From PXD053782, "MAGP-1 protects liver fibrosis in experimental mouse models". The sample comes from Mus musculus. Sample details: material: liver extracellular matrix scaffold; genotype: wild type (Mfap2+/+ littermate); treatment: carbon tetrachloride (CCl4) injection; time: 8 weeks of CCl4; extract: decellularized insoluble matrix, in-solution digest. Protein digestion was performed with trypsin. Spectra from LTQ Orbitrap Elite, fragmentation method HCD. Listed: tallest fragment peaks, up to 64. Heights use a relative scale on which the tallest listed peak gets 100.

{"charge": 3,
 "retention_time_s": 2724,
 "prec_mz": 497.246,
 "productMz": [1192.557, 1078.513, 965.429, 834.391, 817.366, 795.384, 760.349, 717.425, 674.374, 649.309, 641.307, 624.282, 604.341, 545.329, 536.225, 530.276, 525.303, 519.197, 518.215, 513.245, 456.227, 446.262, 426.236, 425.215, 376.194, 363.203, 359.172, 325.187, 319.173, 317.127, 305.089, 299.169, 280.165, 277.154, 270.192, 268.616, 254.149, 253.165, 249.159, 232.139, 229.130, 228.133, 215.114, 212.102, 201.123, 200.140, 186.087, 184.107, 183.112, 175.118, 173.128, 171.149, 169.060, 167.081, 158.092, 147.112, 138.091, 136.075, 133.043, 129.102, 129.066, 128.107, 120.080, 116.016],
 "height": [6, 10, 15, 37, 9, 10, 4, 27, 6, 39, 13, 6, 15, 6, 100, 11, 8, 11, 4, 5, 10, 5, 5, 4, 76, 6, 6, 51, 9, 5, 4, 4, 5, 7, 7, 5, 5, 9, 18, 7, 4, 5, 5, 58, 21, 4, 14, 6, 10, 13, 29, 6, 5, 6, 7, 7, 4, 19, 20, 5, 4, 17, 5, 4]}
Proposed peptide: VTPNLMGQLC(+57.02)GSGR - confident, 99%
Molecular formula: C60H104N20O20S2; Theoretical neutral mass: 1488.7177 Da; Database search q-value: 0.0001; Neutral mass: 1488.716 Da
Annotated peaks: 536.225 = y5, 376.194 = y4, 212.102 = int PN, 325.187 = int PNL, 649.309 = y6, 834.391 = y8, 173.128 = a2, 201.123 = b2, 133.043 = imm C(cam), 965.429 = y9, 186.087 = int GQ, 175.118 = y1, 641.307 = int PNLMGQ, 519.197 = y5-NH3, 456.227 = int PNLM, 183.112 = b2-H2O, 1078.513 = y10, 817.366 = y8-NH3, 319.173 = y3, 525.303 = b5, 232.139 = y2, 158.092 = y1-NH3, 359.172 = int NLM, 184.107 = int PN-CO, 1192.557 = y11, 228.133 = int NL, 513.245 = int PNLMG, 317.127 = int MGQ, 268.616 = y5++, 215.114 = y2-NH3, 280.165 = b3-H2O, 426.236 = int TPNL, 200.140 = int NL-CO, 518.215 = y5-H2O, 299.169 = int GQL, 305.089 = int C(+57.02)GS